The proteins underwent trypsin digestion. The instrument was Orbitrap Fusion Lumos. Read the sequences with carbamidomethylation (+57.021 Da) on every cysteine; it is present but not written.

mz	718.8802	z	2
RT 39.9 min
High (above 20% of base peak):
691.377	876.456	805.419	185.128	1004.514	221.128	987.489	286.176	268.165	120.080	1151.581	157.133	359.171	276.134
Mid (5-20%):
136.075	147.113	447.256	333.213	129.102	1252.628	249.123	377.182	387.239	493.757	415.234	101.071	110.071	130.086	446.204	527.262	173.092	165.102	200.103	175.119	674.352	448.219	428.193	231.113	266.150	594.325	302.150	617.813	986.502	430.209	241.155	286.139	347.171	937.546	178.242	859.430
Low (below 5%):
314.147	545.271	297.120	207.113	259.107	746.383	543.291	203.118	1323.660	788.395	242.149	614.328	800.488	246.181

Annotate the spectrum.
y1 147.11
y2 246.18
y3 333.21
y4 447.26
y5 594.33
y6 691.38
y7 805.42
y8 876.46
y9 1004.51
y10 1151.58
y11 1252.63
y12 1323.66
b2 185.13
b3 286.18
b7 746.38
y1-H2O 129.10
y1-NH3 130.09
y6-NH3 674.35
y7-NH3 788.40
y8-NH3 859.43
y9-H2O 986.50
y9-NH3 987.49
y9-H2O++ 493.76
y11-H2O++ 617.81
b3-H2O 268.17
b4-H2O 415.23
b5-H2O 543.29
b6-H2O 614.33
a2 157.13
internal-AT 173.09
internal-QA 200.10
internal-TF-CO 221.13
internal-TF-H2O 231.11
internal-TF 249.12
internal-FQ 276.13
internal-QAN 314.15
internal-FQA 347.17
internal-NPF 359.17
internal-TFQ 377.18
internal-ANPF 430.21
internal-PFNS 446.20
internal-ATFQ 448.22
internal-PFNSV 545.27
Q immonium 101.07
F immonium 120.08

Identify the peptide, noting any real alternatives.
  LATFQANPFNSVK 0.99

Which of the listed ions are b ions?
b2, b3 and b7.

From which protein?
Outer membrane protein beta-barrel domain-containing protein (PIOMA14_I_1592, A0A0S3UKR8), residues 455 to 467; it is shared, with other genes numbering 5.